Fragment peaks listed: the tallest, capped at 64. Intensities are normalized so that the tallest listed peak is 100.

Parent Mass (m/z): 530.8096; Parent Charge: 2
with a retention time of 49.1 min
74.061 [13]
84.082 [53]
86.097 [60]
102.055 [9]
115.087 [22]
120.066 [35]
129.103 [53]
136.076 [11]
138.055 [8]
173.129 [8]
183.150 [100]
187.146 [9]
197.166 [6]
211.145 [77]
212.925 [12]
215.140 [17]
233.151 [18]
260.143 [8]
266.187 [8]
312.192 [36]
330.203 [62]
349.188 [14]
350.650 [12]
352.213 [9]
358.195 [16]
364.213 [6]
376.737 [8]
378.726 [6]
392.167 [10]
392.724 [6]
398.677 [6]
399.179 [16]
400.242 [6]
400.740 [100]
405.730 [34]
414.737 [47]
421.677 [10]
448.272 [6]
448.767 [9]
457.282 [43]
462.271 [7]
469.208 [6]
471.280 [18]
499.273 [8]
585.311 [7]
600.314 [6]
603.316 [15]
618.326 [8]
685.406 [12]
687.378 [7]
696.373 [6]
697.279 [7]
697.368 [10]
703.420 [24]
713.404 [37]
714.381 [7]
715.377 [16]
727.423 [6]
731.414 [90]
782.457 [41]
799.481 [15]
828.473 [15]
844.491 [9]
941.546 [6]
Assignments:
  120.066 y1 +T
  233.151 y2 +L
  330.203 y3 +P
  260.143 b2 +KM
  618.326 b5 +KET
  731.414 b6 +I
  828.473 b7 +P
  414.737 b7++
  941.546 b8 +L
  471.280 b8++
  102.055 y1-H2O
  215.140 y2-H2O
  312.192 y3-H2O
  392.724 y7-NH3++
  499.273 b4-H2O
  600.314 b5-H2O
  713.404 b6-H2O
  714.381 b6-NH3
  405.730 b7-H2O++
  462.271 b8-H2O++
  703.420 a6
  74.061 immonium T
  84.082 immonium K-NH3
  86.097 immonium L/I
Best match: KMKETIPLT (confident)
PTMs: none
Molecular formula: C47H85N11O14S
Monoisotopic mass: 1059.5998 Da
Share of listed intensity explained: 46%
Bond coverage: 5 of 8
Taxon: Homo sapiens
Precursor neutral mass: 1059.605 Da
Order not fixed by the main ion series: K1-M2, K3-T5

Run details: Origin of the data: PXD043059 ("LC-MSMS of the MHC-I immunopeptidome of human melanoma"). The sample is from Homo sapiens. No protease was used to prepare these peptides. For these measurements the instrument was orbitrap.